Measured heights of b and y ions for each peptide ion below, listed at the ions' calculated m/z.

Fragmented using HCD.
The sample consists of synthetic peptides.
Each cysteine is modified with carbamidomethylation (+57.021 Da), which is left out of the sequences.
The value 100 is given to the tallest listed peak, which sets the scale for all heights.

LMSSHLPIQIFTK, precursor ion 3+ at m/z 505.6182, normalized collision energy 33
(147.113,16%) [y1] (245.132,14%) [b2] (248.160,19%) [y2]
(278.631,4%) [b5(2+)] (335.173,2%) [b6(2+)] (383.699,2%) [b7(2+)]
(395.229,20%) [y3] (423.758,12%) [y7(2+)] (504.271,5%) [b9(2+)]
(508.313,15%) [y4] (548.829,12%) [y9(2+)] (556.255,26%) [b5]
(592.345,3%) [y10(2+)] (635.861,22%) [y11(2+)] (636.372,31%) [y5]
(669.339,10%) [b6] (701.382,24%) [y12(2+)] (749.456,7%) [y6]
(766.392,4%) [b7] (846.508,100%) [y7] (879.476,2%) [b8]
(959.592,18%) [y8] (1007.534,4%) [b9]

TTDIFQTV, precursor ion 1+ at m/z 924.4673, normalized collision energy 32
(118.086,8%) [y1] (203.103,9%) [b2] (219.134,5%) [y2]
(318.130,100%) [b3] (347.193,7%) [y3] (431.214,33%) [b4]
(494.261,3%) [y4] (578.282,12%) [b5] (706.341,3%) [b6]
(807.388,2%) [b7]

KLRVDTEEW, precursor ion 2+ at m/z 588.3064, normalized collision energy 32
(205.097,59%) [y1] (242.186,1%) [b2] (306.695,2%) [b5(2+)]
(334.140,5%) [y2] (357.219,3%) [b6(2+)] (398.287,8%) [b3]
(421.740,19%) [b7(2+)] (486.261,41%) [b8(2+)] (497.356,3%) [b4]
(612.383,29%) [b5] (713.430,9%) [b6] (842.473,77%) [b7]
(934.427,7%) [y7] (971.516,100%) [b8] (1047.510,9%) [y8]

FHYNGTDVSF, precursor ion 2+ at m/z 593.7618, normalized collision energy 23
(166.086,48%) [y1] (253.118,96%) [y2] (285.135,4%) [b2]
(352.187,3%) [y3] (418.172,9%) [b7(2+)] (448.198,3%) [b3]
(467.706,11%) [b8(2+)] (511.222,29%) [b9(2+)] (562.241,3%) [b4]
(619.262,2%) [b5] (720.310,6%) [b6] (835.337,44%) [b7]
(934.405,100%) [b8] (1021.437,41%) [b9]

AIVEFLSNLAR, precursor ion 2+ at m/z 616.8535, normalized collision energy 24
(175.119,8%) [y1] (185.128,74%) [b2] (246.156,14%) [y2]
(284.197,35%) [b3] (359.240,6%) [y3] (410.737,7%) [y7(2+)]
(413.239,26%) [b4] (473.283,20%) [y4] (475.259,2%) [y8(2+)]
(524.793,31%) [y9(2+)] (560.308,100%) [b5] (581.335,2%) [y10(2+)]
(673.392,70%) [b6] (760.424,2%) [b7] (820.468,97%) [y7]
(874.467,1%) [b8] (949.510,83%) [y8] (987.551,3%) [b9]
(1048.579,62%) [y9] (1058.588,1%) [b10]

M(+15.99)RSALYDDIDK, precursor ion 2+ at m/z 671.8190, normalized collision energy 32
(147.113,63%) [y1] (262.140,100%) [y2] (304.144,4%) [b2]
(369.684,2%) [b6(2+)] (375.224,37%) [y3] (427.197,5%) [b7(2+)]
(462.213,5%) [b4] (484.711,7%) [b8(2+)] (490.251,31%) [y4]
(575.297,28%) [b5] (598.301,3%) [y10(2+)] (605.278,10%) [y5]
(738.360,12%) [b6] (768.341,9%) [y6] (853.387,21%) [b7]
(881.425,3%) [y7] (952.462,3%) [y8] (968.414,83%) [b8]
(1039.494,6%) [y9] (1081.498,17%) [b9] (1196.525,22%) [b10]

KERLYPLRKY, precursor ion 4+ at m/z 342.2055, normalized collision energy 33
(182.081,23%) [y1] (310.176,12%) [y2] (338.711,35%) [y5(2+)]
(370.226,4%) [y8(3+)] (413.240,19%) [y9(3+)] (466.277,42%) [y3]
(528.819,35%) [b8(2+)] (579.361,69%) [y4] (676.414,100%) [y5]

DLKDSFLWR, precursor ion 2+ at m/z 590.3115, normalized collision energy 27
(175.119,9%) [y1] (229.118,6%) [b2] (357.213,6%) [b3]
(361.198,9%) [y2] (472.240,14%) [b4] (474.282,8%) [y3]
(476.256,100%) [y7(2+)] (532.798,78%) [y8(2+)] (559.272,3%) [b5]
(621.351,11%) [y4] (708.383,32%) [y5] (819.425,3%) [b7]
(823.410,90%) [y6] (951.505,25%) [y7] (1005.504,2%) [b8]